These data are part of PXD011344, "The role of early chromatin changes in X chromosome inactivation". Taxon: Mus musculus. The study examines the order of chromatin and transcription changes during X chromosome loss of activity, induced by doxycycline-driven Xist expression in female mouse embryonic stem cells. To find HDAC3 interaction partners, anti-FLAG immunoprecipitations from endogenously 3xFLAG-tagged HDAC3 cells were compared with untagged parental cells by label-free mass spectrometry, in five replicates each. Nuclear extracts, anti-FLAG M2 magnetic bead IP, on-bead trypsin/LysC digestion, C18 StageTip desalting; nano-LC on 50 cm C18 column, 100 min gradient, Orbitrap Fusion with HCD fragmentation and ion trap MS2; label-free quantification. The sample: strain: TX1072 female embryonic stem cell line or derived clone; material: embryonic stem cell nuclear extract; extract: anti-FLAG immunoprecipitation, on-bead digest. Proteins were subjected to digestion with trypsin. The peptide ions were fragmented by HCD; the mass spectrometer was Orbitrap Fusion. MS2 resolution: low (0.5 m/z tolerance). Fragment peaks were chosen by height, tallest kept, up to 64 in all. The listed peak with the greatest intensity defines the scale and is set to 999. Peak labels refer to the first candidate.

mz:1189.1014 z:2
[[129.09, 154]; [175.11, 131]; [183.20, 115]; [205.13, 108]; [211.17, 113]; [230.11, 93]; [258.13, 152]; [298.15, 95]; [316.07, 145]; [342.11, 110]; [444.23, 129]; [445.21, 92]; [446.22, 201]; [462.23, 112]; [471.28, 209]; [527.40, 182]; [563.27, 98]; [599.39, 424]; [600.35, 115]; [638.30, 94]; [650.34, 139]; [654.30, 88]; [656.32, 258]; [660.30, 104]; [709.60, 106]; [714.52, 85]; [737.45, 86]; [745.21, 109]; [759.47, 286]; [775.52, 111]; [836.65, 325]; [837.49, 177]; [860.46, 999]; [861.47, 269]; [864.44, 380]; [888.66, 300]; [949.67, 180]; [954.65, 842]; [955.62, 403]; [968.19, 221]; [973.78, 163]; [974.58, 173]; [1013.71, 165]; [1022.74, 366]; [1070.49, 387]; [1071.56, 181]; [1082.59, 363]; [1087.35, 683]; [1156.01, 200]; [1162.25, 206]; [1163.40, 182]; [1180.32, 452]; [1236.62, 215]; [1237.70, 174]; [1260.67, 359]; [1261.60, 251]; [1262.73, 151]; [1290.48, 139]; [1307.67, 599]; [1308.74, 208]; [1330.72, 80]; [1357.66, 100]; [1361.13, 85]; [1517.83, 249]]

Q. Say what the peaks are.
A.
183.20	b2-NH3
205.13	y1
316.07	y2-H2O
342.11	b4
444.23	y3-H2O
462.23	y3
471.28	b5
563.27	y4
599.39	b6
600.35	b6 isotope
650.34	y5
759.47	b15++
860.46	y7
861.47	y7 isotope
864.44	b17++
954.65	b9
955.62	b9 isotope
1022.74	b20++
1070.49	y9
1071.56	y9 isotope
1082.59	b10
1087.35	b21++
1180.32	p-H2O++
1236.62	b12
1237.70	b12 isotope
1307.67	b13
1308.74	b13 isotope
1517.83	b15

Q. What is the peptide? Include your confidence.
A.
1. KAAAEKPEEQGPAPLPISTQEW | 99%

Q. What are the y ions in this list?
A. y1, y3, y4, y5, y7 and y9.